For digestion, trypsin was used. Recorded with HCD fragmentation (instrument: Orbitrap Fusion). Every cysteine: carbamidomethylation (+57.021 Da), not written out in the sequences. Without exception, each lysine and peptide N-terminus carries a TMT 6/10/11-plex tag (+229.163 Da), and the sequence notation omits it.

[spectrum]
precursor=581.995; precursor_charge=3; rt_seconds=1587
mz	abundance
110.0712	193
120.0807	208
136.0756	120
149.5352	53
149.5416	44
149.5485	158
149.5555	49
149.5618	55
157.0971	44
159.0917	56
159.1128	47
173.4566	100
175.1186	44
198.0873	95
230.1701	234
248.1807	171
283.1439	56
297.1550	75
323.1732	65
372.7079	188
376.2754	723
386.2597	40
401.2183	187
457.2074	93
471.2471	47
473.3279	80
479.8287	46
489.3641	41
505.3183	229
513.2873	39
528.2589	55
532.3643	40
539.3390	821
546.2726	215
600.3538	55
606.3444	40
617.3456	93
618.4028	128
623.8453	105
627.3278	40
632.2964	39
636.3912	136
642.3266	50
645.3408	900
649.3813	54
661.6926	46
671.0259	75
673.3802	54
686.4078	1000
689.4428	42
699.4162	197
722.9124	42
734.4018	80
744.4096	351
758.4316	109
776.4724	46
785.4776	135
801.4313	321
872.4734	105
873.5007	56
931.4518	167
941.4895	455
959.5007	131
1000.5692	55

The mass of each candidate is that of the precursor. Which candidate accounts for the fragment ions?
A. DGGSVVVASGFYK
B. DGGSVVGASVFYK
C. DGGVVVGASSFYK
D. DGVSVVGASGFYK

B: DGGSVVGASVFYK.

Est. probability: 0.99
Interpreted peaks:
376.2754  y1 +K
539.3390  y2 +Y
686.4078  y3 +F
785.4776  y4 +V
1000.5692  y7 +GAS
546.2726  b4
645.3408  b5 +V
744.4096  b6 +V
801.4313  b7 +G
872.4734  b8 +A
959.5007  b9 +S
528.2589  b4-H2O
627.3278  b5-H2O
941.4895  b9-H2O
617.3456  a5
157.0971  internal VG
120.0807  Imm-F
136.0756  Imm-Y
230.1701  intact tag